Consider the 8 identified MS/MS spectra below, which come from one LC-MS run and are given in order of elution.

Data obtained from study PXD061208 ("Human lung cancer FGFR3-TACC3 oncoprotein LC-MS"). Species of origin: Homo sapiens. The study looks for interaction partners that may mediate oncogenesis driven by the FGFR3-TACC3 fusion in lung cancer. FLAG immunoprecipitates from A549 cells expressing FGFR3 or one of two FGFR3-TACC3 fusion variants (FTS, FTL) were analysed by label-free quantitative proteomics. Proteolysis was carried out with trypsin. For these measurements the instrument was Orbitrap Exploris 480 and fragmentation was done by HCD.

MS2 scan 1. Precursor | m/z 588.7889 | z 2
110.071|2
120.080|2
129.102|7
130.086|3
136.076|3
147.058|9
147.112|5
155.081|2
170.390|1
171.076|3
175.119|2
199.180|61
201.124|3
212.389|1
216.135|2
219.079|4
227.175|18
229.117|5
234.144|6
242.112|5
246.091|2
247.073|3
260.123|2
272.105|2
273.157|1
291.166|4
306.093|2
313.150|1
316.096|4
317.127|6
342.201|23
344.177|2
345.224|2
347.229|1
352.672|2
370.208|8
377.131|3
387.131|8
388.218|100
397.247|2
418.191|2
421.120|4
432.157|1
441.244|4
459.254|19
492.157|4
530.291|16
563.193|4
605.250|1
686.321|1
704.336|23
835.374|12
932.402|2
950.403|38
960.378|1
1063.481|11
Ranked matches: {"ILDMC[+71.0371]AAPGSK": 0.90}
Identified fragments:
147.112 → y1+
234.144 → y2+
291.166 → y3+
388.218 → y4+
459.254 → y5+
530.291 → y6+
704.336 → y7+
352.672 → y7++
835.374 → y8+
418.191 → y8++
950.403 → y9+
1063.481 → y10+
227.175 → b2+
342.201 → b3+
129.102 → y1-H2O+
130.086 → y1-NH3+
216.135 → y2-H2O+
273.157 → y3-H2O+
370.208 → y4-H2O+
441.244 → y5-H2O+
686.321 → y7-H2O+
199.180 → a2+
155.081 → int PG
201.124 → int LD-CO
219.079 → int DM-CO
229.117 → int LD
242.112 → int PGS
246.091 → int C[+71.0371]A
247.073 → int DM
306.093 → int MC[+71.0371]
313.150 → int APGS
317.127 → int C[+71.0371]AA
377.131 → int MC[+71.0371]A
421.120 → int DMC[+71.0371]
492.157 → int DMC[+71.0371]A

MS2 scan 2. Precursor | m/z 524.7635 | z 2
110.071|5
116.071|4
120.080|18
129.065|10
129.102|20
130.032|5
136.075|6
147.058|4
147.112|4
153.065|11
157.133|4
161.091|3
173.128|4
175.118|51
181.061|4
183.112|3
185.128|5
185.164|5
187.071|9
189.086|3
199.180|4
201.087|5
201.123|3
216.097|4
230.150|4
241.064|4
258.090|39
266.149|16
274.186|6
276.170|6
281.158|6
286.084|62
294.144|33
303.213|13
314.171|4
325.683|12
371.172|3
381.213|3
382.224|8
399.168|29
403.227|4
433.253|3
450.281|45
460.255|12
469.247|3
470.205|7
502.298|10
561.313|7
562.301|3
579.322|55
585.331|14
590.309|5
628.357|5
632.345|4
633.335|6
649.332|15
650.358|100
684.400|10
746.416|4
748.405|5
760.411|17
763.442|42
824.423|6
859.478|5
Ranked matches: {"[-17.0265]-QC[+71.0371]LAEFKR": 0.90}
Identified fragments:
175.118 → y1+
303.213 → y2+
450.281 → y3+
579.322 → y4+
650.358 → y5+
325.683 → y5++
763.442 → y6+
382.224 → y6++
469.247 → y7++
286.084 → b2+
399.168 → b3+
470.205 → b4+
433.253 → y3-NH3+
561.313 → y4-H2O+
562.301 → y4-NH3+
281.158 → y4-H2O++
632.345 → y5-H2O+
633.335 → y5-NH3+
746.416 → y6-NH3+
258.090 → a2+
371.172 → a3+
157.133 → int LA-CO
185.128 → int LA
201.087 → int AE
276.170 → int FK
314.171 → int LAE
120.080 → immonium F

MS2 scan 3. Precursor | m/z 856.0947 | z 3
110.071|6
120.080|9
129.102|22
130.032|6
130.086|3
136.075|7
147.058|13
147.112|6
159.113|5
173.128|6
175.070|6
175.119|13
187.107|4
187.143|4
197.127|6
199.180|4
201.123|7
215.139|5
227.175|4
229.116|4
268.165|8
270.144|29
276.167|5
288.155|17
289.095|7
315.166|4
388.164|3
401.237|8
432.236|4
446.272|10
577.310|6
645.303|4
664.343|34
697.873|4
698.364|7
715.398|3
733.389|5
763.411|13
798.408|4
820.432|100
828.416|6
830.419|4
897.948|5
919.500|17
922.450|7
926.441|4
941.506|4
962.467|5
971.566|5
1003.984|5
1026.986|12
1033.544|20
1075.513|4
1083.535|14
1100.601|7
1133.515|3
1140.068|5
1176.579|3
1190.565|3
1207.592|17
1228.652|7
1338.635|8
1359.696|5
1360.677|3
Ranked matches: {"SSIINSLKQEQMC[+71.0371]NVGVSMGLTR": 0.90}
Identified fragments:
175.119 → y1+
276.167 → y2+
446.272 → y4+
577.310 → y5+
664.343 → y6+
763.411 → y7+
820.432 → y8+
919.500 → y9+
1033.544 → y10+
1207.592 → y11+
1338.635 → y12+
926.441 → y16++
1083.535 → y19++
1140.068 → y20++
175.070 → b2+
288.155 → b3+
401.237 → b4+
715.398 → b7+
1100.601 → b10+
1228.652 → b11+
1359.696 → b12+
1190.565 → y11-NH3+
270.144 → b3-H2O+
698.364 → b7-NH3+
159.113 → int VS-CO
173.128 → int SI-CO
187.107 → int VS
187.143 → int LT-CO
197.127 → int LT-H2O
199.180 → int II-CO
201.123 → int SI
215.139 → int LT
227.175 → int II
289.095 → int C[+71.0371]N
315.166 → int INS
388.164 → int C[+71.0371]NV

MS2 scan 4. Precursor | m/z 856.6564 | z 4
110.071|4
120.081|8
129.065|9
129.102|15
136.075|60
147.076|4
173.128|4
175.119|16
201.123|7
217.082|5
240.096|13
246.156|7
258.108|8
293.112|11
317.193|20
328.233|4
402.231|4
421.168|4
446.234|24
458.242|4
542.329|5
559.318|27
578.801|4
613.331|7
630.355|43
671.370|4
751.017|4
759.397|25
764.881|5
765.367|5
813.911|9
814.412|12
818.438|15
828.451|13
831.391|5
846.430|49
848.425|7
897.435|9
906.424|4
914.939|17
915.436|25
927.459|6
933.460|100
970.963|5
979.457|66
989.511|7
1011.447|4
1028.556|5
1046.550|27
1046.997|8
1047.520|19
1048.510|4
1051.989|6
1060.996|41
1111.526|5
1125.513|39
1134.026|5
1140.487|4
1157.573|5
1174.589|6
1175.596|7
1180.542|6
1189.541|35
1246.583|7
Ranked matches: {"KAKVDEFPLC[+71.0371]GHMVSDEYEQLSSEALEAAR": 0.90}
Identified fragments:
175.119 → y1+
246.156 → y2+
317.193 → y3+
446.234 → y4+
559.318 → y5+
630.355 → y6+
759.397 → y7+
846.430 → y8+
933.460 → y9+
1046.550 → y10+
328.233 → b3+
542.329 → b5+
671.370 → b6+
818.438 → b7+
813.911 → b14++
914.939 → b16++
979.457 → b17++
1060.996 → b18++
1125.513 → b19++
1189.541 → b20++
613.331 → y6-NH3+
1157.573 → y11-NH3+
578.801 → y11-H2O++
848.425 → b15-H2O++
906.424 → b16-NH3++
1051.989 → b18-H2O++
1180.542 → b20-H2O++
173.128 → int LS-CO
201.123 → int LS
217.082 → int SE
240.096 → int EQ-H2O
258.108 → int EQ
293.112 → int EY
421.168 → int YEQ
110.071 → immonium H
120.081 → immonium F
136.075 → immonium Y
814.412 → b14++ isotope
915.436 → b16++ isotope

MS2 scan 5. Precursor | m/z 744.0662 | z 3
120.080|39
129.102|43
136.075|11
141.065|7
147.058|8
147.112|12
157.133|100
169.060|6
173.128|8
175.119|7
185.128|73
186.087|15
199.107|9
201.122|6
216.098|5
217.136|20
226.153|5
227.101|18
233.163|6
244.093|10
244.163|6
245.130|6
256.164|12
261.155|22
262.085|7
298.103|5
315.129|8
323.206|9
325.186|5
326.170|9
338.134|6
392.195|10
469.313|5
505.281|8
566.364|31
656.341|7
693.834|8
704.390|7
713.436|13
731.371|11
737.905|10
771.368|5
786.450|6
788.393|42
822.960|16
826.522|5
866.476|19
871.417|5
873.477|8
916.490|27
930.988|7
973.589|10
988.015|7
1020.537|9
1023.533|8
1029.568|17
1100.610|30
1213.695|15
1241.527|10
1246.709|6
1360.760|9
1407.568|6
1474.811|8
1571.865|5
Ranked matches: {"ALANESGLNFLAIKGPELMNK": 0.99}
PTMs: none
Identified fragments:
147.112 → y1+
261.155 → y2+
392.195 → y3+
505.281 → y4+
731.371 → y6+
788.393 → y7+
916.490 → y8+
1029.568 → y9+
1100.610 → y10+
1213.695 → y11+
1360.760 → y12+
1474.811 → y13+
737.905 → y13++
822.960 → y15++
866.476 → y16++
930.988 → y17++
988.015 → y18++
1023.533 → y19++
185.128 → b2+
256.164 → b3+
129.102 → y1-H2O+
771.368 → y7-NH3+
157.133 → a2+
186.087 → int AN
199.107 → int PE-CO
216.098 → int NE-CO
217.136 → int LM-CO
227.101 → int PE
244.093 → int NE
245.130 → int LM
315.129 → int ANE
120.080 → immonium F

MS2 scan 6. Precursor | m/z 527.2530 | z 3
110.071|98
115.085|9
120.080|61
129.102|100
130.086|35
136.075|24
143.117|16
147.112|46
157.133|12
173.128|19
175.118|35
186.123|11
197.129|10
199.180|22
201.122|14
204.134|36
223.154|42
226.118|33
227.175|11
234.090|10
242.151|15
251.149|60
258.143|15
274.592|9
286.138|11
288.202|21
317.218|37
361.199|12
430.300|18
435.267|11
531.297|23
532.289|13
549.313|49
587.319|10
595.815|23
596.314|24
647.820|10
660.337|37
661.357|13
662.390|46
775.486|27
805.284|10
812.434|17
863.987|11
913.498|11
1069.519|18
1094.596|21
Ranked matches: {"SC[+71.0371]DGNQELLNFLR": 0.90}
Identified fragments:
175.118 → y1+
288.202 → y2+
435.267 → y3+
549.313 → y4+
662.390 → y5+
775.486 → y6+
805.284 → b7+
532.289 → y4-NH3+
234.090 → a2+
120.080 → immonium F

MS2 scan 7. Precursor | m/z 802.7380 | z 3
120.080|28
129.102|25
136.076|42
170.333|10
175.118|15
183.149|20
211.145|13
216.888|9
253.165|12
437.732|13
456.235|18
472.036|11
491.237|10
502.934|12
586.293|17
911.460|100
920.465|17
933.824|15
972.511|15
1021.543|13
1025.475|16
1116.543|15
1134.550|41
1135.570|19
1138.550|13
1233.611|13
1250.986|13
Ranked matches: {"EFGRYGPIVDVYVPLDFYTR": 0.90}
PTMs: none
Identified fragments:
175.118 → y1+
586.293 → y4+
911.460 → y7+
456.235 → y7++
920.465 → b8+
1134.550 → b10+
1233.611 → b11+
1116.543 → b19++
120.080 → immonium F
136.076 → immonium Y

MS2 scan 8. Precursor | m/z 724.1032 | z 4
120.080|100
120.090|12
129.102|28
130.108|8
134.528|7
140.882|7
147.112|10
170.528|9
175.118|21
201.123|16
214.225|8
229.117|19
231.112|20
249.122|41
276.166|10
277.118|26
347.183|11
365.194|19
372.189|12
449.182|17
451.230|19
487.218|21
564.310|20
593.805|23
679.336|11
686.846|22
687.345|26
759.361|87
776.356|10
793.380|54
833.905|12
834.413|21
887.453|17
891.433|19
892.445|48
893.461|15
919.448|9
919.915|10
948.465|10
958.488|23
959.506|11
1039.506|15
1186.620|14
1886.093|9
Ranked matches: {"QVHPDTGISSKAMGIMNSFVNDIFER": 0.90}
PTMs: none
Identified fragments:
175.118 → y1+
451.230 → y3+
564.310 → y4+
679.336 → y5+
793.380 → y6+
892.445 → y7+
1039.506 → y8+
365.194 → b3+
776.356 → y6-NH3+
347.183 → b3-H2O+
120.080 → immonium F